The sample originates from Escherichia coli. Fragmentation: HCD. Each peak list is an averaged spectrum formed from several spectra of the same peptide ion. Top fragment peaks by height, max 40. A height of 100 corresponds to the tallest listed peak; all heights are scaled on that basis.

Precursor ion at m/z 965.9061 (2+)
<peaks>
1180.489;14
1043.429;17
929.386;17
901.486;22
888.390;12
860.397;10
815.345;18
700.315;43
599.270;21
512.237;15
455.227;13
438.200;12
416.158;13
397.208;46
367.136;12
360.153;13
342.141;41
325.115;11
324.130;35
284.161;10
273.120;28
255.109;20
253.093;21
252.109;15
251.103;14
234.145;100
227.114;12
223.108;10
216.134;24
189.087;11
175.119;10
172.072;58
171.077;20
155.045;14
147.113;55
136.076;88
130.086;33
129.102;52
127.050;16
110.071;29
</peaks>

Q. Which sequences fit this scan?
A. GNTSLYDHNNN(deam)TSDYSK
Chance of being right: 95%

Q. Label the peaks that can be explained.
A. y2 234.145; imm(Y) 136.076; b2 172.072; y1 147.113; y1-H2O 129.102; y3 397.208; y6 700.315; b4-H2O 342.141; y1-NH3 130.086; imm(H) 110.071; b3 273.120; y2-H2O 216.134; y5 599.270; internal DH 253.093; b3-H2O 255.109; internal TS-H2O 171.077; y7 815.345; y9 1043.429; y8 929.386; y4 512.237; internal HN 252.109; internal YS 251.103; b2-NH3 155.045; y10 1180.489; internal YDH 416.158; b5-H2O 455.227; b4 360.153; internal DHN 367.136; b8 888.390; internal TS 189.087; a8 860.397; internal YS-CO 223.108

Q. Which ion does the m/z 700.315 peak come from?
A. The peak at m/z 700.315 belongs to y6, i.e. the last 6 residues (TSDYSK), charge 1+.

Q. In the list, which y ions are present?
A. y1, y2, y3, y4, y5, y6, y7, y8, y9 and y10.